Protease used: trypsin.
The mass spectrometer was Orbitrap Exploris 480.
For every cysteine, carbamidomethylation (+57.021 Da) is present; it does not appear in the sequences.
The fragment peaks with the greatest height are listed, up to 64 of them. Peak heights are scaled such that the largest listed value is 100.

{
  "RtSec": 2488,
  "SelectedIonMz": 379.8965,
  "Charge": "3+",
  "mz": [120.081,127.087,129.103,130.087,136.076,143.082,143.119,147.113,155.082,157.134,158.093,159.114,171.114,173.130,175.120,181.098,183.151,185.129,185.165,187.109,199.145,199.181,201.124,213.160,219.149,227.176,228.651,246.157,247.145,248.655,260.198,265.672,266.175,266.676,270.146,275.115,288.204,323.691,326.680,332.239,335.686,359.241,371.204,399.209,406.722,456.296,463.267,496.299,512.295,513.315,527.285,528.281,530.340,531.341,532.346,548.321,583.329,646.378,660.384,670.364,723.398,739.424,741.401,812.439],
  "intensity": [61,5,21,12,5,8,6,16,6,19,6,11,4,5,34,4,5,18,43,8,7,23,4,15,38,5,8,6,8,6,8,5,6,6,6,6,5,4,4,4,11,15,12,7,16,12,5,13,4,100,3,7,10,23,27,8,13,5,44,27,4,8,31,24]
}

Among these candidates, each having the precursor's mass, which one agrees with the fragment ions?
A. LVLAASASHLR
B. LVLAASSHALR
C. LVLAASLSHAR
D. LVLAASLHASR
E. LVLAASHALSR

B

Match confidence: 99%
Assigned peaks: 158.093 is y1-NH3, 175.120 is y1, 185.165 is a2, 213.160 is b2, 248.655 is y4++, 288.204 is y2, 326.680 is y6-H2O++, 335.686 is y6++, 359.241 is y3, 371.204 is y7++, 406.722 is y8++, 463.267 is y9++, 496.299 is y4, 583.329 is y5, 670.364 is y6, 723.398 is y7-H2O, 741.401 is y7, 812.439 is y8